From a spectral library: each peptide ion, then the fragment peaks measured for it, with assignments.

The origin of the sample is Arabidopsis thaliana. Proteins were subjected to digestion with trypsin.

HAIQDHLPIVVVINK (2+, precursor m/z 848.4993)
* 147.112 [0.073] "y1"
* 175.118 [0.020]
* 181.107 [0.091] "a2"
* 183.148 [0.056] "internal LP-CO"
* 209.103 [0.335] "b2"
* 211.144 [0.085] "internal LP"
* 226.117 [0.093]
* 228.133 [0.029] "internal IN"
* 243.144 [0.049] "y2-H2O"
* 244.127 [0.101] "y2-NH3"
* 261.154 [0.372] "y2"
* 298.212 [0.017] "internal VVV"
* 304.175 [0.142] "b3-H2O"
* 310.210 [0.109] "internal PIV"
* 322.185 [0.145] "b3"
* 351.668 [0.027]
* 357.211 [0.032] "y3-NH3"
* 374.238 [0.288] "y3"
* 408.210 [0.140] "b7(2+)"
* 409.278 [0.097] "internal PIVV"
* 450.243 [0.073] "b4"
* 456.736 [0.122] "b8(2+)"
* 473.306 [0.223] "y4"
* 494.233 [0.043] "internal IQDH"
* 499.281 [0.109]
* 508.347 [0.083] "internal PIVVV"
* 513.278 [0.374] "b9(2+)"
* 548.814 [0.182]
* 553.802 [0.030] "b10-H2O(2+)"
* 562.811 [0.881] "b10(2+)"
* 565.270 [0.190] "b5"
* 572.375 [0.118] "y5"
* 579.318 [0.017]
* 598.348 [0.099]
* 607.316 [0.039]
* 612.345 [1.000] "b11(2+)"
* 621.430 [0.049] "internal PIVVVI"
* 661.880 [0.394] "b12(2+)"
* 674.331 [0.069] "a6"
* 678.351 [0.063]
* 684.314 [0.017] "b6-H2O"
* 702.328 [0.242] "b6"
* 718.422 [0.036] "b13(2+)"
* 744.450 [0.128] "y13(2+)"
* 770.399 [0.021]
* 775.439 [0.028] "b14(2+)"
* 779.967 [0.094] "y14(2+)"
* 787.413 [0.182] "a7"
* 797.399 [0.059] "b7-H2O"
* 815.411 [0.771] "b7"
* 839.985 [0.147] "prec-NH3(2+)"
* 881.573 [0.327] "y8"
* 994.661 [0.064] "y9"
* 1025.548 [0.142] "b9"
* 1096.619 [0.022] "a10"
* 1114.656 [0.044]
* 1124.611 [0.258] "b10"
* 1131.721 [0.150] "y10"
* 1223.680 [0.350] "b11"
* 1246.752 [0.101] "y11"
* 1322.749 [0.383] "b12"
* 1374.808 [0.135] "y12"
* 1435.828 [0.233] "b13"
* 1487.884 [0.112] "y13"
Assignment confidence: 99%

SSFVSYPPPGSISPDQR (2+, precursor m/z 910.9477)
* 147.112 [0.010]
* 175.118 [0.018] "y1"
* 216.097 [0.019]
* 219.149 [0.012]
* 233.127 [0.010]
* 303.176 [0.130] "y2"
* 304.126 [0.067] "b3-H2O"
* 316.164 [0.018] "internal SFV-H2O"
* 320.124 [0.019]
* 322.138 [0.040] "b3"
* 334.175 [0.013] "internal SFV"
* 354.107 [0.019]
* 371.132 [0.018]
* 389.146 [0.048]
* 391.159 [0.017]
* 403.194 [0.013] "b4-H2O"
* 407.153 [0.019]
* 421.205 [0.020] "b4"
* 440.178 [0.014]
* 472.215 [0.012]
* 478.741 [0.029] "y9(2+)"
* 490.225 [0.029] "b5-H2O"
* 508.229 [0.024]
* 515.254 [0.019] "y4"
* 527.268 [0.116] "y10(2+)"
* 536.212 [0.088]
* 539.249 [0.014]
* 554.224 [0.040]
* 575.794 [0.284] "y11(2+)"
* 602.288 [0.032] "y5"
* 631.334 [0.018]
* 635.278 [0.012]
* 643.302 [0.011] "a6"
* 653.288 [0.029] "b6-H2O"
* 671.300 [0.014] "b6"
* 751.354 [0.015]
* 846.462 [0.020]
* 848.408 [0.054]
* 859.424 [0.019] "y8"
* 956.474 [0.094] "y9"
* 1053.527 [0.145] "y10"
* 1132.567 [0.037] "y11-H2O"
* 1150.580 [1.000] "y11"
* 1247.634 [0.021]
* 1313.641 [0.064] "y12"
* 1360.665 [0.016]
* 1400.672 [0.112] "y13"
Assignment confidence: 99%